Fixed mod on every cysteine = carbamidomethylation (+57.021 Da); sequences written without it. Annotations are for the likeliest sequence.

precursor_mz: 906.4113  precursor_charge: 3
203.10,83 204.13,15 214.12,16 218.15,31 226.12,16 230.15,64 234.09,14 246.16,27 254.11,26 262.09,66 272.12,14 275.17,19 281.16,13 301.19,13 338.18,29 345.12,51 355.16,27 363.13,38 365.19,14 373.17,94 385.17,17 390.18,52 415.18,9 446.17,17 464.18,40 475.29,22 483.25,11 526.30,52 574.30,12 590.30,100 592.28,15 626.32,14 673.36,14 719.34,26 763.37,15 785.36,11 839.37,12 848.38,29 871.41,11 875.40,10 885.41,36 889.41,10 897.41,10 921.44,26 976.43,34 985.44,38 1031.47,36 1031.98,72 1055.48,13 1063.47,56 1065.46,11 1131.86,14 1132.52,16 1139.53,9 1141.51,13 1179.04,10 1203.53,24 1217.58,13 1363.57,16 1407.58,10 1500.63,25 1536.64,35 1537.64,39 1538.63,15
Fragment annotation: 218.15 -> y2 +AK, 365.19 -> y3 +M[Oxidation], 590.30 -> y5 +PQ, 719.34 -> y6 +E, 848.38 -> y7 +E, 985.44 -> y8 +H, 1132.52 -> y9 +F, 1203.53 -> y10 +A, 1363.57 -> y11 +C, 1500.63 -> y12 +H, 1063.47 -> y18 2+, 203.10 -> b2 +TT, 363.13 -> b3 +C, 464.18 -> b4 +T, 592.28 -> b5 +K, 976.43 -> b9, 1217.58 -> b11 +IQ, 301.19 -> y3-CH4SO, 526.30 -> y5-CH4SO, 921.44 -> y8-CH4SO, 1031.47 -> y18-CH4SO 2+, 345.12 -> b3-H2O, 446.17 -> b4-H2O, 1055.48 -> b18-H2O 2+, 355.16 -> EPQ internal, 385.17 -> PATD internal, 390.18 -> CTK internal, 626.32 -> PATDIQ internal
Sequences that fit:
  TTCTKPATDIQHCAFHEEPQM[Oxidation]AK | high, 99%
Modifications: oxidation on M21
Calculated monoisotopic mass: 2716.2044 Da
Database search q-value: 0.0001
Order not shown by the fragments: P6-D9, I10-Q11, P19-Q20, A22-K23

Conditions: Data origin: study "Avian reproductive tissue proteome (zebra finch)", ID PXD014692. The sample analysed here came from Taeniopygia guttata. Gonads dounced in RIPA buffer, 150 µg protein run on NuPAGE gel, 4 molecular-weight fractions per sample, in-gel trypsin digestion, StageTip desalting; EASY-nLC 1200 C18 215-min gradient, Q Exactive HF Top20 DDA, MaxQuant LFQ. Sample details: run type: fraction series; extract: RIPA buffer protein extract, SDS-PAGE in-gel tryptic digest. Digestion was done with trypsin. Acquired with HCD fragmentation.